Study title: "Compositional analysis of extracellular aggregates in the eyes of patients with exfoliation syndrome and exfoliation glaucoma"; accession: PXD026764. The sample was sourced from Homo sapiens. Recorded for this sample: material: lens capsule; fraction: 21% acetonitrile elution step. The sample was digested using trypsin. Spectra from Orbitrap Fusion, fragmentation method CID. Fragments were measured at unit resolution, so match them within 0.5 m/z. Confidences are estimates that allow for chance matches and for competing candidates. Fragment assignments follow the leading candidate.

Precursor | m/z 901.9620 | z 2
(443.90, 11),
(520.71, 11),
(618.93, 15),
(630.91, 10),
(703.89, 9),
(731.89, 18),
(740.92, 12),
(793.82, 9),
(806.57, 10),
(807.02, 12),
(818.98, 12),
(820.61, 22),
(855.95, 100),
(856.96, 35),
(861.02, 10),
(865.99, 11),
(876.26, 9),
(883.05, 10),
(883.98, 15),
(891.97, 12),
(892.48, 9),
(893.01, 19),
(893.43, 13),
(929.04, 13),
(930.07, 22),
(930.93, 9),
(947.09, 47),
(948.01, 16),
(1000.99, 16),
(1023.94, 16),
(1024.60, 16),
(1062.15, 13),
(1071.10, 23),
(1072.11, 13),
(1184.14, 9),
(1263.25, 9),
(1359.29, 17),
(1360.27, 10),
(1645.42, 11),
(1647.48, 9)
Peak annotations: no ion series assigned
Best hit: unidentified